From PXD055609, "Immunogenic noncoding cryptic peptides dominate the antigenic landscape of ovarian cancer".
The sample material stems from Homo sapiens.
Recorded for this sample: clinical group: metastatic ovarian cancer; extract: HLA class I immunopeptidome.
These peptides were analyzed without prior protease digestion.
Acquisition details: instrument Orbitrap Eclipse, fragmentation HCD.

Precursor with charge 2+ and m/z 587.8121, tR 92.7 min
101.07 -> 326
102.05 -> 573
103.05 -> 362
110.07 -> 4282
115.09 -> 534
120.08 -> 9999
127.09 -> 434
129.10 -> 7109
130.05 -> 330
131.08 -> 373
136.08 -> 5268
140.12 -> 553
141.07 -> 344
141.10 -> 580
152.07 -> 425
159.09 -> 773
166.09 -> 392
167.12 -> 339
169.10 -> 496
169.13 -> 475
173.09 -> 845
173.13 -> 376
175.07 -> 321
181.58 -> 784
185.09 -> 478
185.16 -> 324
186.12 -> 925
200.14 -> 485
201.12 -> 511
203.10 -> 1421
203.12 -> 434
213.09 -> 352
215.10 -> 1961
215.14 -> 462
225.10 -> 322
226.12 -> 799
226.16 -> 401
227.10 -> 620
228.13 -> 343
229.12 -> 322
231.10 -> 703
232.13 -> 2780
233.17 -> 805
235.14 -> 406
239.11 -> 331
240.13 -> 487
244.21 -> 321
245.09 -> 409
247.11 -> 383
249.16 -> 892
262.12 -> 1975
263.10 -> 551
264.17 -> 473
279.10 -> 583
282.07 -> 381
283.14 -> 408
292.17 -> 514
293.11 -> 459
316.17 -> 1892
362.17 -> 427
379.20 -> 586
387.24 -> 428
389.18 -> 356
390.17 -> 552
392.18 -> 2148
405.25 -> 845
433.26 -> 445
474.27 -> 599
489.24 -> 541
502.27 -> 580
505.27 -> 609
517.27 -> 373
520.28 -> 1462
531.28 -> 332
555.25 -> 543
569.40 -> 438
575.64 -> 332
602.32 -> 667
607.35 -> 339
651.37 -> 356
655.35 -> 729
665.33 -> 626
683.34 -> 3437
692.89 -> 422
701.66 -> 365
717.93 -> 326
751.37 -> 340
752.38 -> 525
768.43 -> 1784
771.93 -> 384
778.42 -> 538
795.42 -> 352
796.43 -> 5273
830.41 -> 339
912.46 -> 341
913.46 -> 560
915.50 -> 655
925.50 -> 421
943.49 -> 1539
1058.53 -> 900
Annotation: 232.13 -> y_2+ +NV; 379.20 -> y_3+ +F; 655.35 -> y_5+ +YI; 292.17 -> b_2+ +KY; 405.25 -> b_3+ +I; 520.28 -> b_4+ +D; 683.34 -> b_5+ +Y; 796.43 -> b_6+ +I; 943.49 -> b_7+ +F; 215.10 -> y_2-NH3+; 362.17 -> y_3-NH3+; 474.27 -> y_4-H2O+; 387.24 -> b_3-H2O+; 502.27 -> b_4-H2O+; 665.33 -> b_5-H2O+; 778.42 -> b_6-H2O+; 264.17 -> a_2+; 768.43 -> a_6+; 915.50 -> a_7+; 201.12 -> int(ID-CO); 229.12 -> int(ID); 262.12 -> int(FN); 279.10 -> int(DY); 392.18 -> int(YID); 505.27 -> int(IDYI); 555.25 -> int(YIDY); 120.08 -> immonium F; 136.08 -> immonium Y
Matches:
  KYIDYIFNV, confident
Molecular formula: C58H83N11O15; Calculated mass: 1173.6070 Da; Precursor error: +2.2 ppm; Share of listed intensity explained: 50%; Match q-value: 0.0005; From protein: Probable E3 ubiquitin-protein ligase HERC6 (HERC6, Q8IVU3); Position in protein: 858-866; Precursor neutral mass: 1173.610 Da; Residues the ladder does not order: K1-Y2, N8-V9